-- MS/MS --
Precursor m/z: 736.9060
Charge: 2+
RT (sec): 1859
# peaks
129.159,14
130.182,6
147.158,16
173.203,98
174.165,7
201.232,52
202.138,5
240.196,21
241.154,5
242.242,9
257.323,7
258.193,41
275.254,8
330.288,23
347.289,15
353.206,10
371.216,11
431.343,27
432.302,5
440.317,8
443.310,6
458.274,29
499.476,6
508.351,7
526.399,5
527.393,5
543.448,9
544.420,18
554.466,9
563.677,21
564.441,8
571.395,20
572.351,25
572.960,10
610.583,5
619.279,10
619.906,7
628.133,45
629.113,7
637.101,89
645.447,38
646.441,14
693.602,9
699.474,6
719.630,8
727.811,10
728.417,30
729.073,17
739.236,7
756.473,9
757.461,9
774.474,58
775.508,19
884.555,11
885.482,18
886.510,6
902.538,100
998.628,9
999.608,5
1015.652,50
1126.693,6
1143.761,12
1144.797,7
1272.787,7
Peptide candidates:
* SIEQLQETLRQK, weak
Fragment annotation:
885.482: y7-NH3

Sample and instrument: Conditions of this sample: run type: standard. For these spectra the fragmentation method was HCD. Source: synthetic peptides.